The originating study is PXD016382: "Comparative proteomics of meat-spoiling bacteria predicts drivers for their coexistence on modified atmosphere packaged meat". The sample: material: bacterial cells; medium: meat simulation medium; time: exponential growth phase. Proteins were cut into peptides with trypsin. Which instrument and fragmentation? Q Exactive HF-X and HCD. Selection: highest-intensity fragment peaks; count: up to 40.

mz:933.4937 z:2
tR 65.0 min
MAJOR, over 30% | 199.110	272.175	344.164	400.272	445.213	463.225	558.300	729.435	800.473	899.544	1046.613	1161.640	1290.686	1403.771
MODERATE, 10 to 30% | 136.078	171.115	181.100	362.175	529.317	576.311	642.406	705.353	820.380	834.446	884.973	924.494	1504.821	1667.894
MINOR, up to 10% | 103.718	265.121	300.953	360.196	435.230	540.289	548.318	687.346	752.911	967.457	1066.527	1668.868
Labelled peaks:
y2+: 272.175
y3+: 400.272
y4+: 529.317
y5+: 642.406
y6+: 729.435
y7+: 800.473
y8+: 899.544
y9+: 1046.613
y10+: 1161.640
y11+: 1290.686
y12+: 1403.771
y13+: 1504.821
y13++: 752.911
y14+: 1667.894
y14++: 834.446
y15++: 884.973
b2+: 199.110
b3+: 362.175
b4+: 463.225
b5+: 576.311
b6+: 705.353
b7+: 820.380
b8+: 967.457
b9+: 1066.527
b2-H2O+: 181.100
b3-H2O+: 344.164
b4-H2O+: 445.213
b5-H2O+: 558.300
b6-H2O+: 687.346
a2+: 171.115
a4+: 435.230
a5+: 548.318
p-H2O++: 924.494
int(TY): 265.121
immonium Y: 136.078
Best match: PTYTIEDFVASLEKPR - 99%
Modified residues: none | Formula: C85H132N20O27 | Calculated mass: 1864.9571 Da | Mass error: +8.4 ppm | Bonds covered: 14 of 15 | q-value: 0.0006 | Measured neutral mass: 1864.973 Da | Peptide ends: one end was not made by the enzyme | Stretches of unproven order: P15-R16